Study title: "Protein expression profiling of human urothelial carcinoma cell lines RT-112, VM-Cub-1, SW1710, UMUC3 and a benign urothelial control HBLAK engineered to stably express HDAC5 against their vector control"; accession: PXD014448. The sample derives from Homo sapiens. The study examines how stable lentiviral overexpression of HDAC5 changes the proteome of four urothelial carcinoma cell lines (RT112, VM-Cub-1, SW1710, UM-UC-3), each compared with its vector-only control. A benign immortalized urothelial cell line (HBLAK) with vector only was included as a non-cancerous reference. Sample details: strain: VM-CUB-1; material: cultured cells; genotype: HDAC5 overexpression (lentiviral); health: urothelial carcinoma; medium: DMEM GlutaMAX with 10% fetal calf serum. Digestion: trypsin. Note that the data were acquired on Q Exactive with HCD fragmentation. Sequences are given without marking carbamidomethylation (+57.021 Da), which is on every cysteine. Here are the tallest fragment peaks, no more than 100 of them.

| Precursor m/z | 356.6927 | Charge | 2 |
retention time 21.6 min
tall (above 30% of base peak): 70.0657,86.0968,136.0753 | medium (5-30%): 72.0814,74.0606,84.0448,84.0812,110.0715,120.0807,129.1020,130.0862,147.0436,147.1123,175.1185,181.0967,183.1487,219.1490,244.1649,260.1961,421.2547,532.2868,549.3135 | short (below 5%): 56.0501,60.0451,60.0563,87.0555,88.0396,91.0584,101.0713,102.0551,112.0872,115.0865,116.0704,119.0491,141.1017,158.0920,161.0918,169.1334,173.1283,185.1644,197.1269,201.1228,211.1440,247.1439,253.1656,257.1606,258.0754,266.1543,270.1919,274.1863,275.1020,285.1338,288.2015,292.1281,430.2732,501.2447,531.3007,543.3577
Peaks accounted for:
* 175.1185 = y1
* 158.0920 = y1-NH3
* 181.0967 = b2-H2O
* 74.0606 = a1
* 70.0657 = P immonium
* 84.0448 = Q-NH3 immonium
* 101.0713 = Q immonium
* 112.0872 = R-NH3 immonium
Candidate sequences: {"TPQGPGR": "uncertain"}
Measured neutral mass: 711.371 Da